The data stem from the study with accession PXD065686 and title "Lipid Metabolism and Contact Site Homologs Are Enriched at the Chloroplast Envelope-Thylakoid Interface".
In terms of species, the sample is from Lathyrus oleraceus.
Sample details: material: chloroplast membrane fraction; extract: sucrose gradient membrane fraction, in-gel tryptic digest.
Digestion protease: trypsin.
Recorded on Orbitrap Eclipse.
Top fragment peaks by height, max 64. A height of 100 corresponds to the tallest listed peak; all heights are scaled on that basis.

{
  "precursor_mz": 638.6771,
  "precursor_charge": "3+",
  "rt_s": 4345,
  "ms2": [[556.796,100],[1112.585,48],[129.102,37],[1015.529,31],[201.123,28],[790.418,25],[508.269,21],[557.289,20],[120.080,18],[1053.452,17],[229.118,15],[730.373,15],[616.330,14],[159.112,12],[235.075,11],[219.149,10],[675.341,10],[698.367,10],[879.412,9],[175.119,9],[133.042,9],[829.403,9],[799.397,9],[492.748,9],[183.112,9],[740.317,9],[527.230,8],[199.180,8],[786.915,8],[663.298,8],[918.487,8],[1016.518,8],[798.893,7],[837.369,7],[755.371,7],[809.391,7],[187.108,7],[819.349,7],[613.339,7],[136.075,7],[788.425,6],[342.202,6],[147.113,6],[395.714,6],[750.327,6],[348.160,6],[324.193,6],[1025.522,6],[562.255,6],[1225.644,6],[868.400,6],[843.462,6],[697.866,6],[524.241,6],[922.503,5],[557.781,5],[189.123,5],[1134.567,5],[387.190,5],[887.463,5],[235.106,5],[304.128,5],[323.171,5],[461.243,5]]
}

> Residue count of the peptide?
17 residues in total.

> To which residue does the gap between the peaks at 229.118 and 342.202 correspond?
Spacing 113.084 -> leucine or isoleucine (L/I), residue mass 113.084.

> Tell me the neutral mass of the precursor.
1913.009 Da = 3 × (m/z − 1.00728).

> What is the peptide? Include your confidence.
{"EVLLSM(+15.99)LPPGAPDQFRK": 0.99}

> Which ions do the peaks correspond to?
Imm-F = 120.080, y1-H2O = 129.102, y1 = 147.113, a2 = 201.123, b2 = 229.118, internal SM(+15.99) = 235.075, internal PPGA = 323.171, b3-H2O = 324.193, b3 = 342.202, internal LSM(+15.99) = 348.160, y6^2+ = 395.714, internal LLSM(+15.99) = 461.243, y9^2+ = 508.269, y10^2+ = 556.796, y11^2+ = 613.339, y13^2+ = 730.373, y14^2+ = 786.915, y6 = 790.418, y15^2+ = 843.462, y8 = 918.487, y9 = 1015.529, y10 = 1112.585
Likely interfering peptide: KDAQASDIPVVLIENSGR, charge 3, m/z 638.01; its peaks: y1 = 175.119, y5 = 562.255, y6 = 675.341, y7 = 788.425, b8 = 829.403, b10 = 1025.522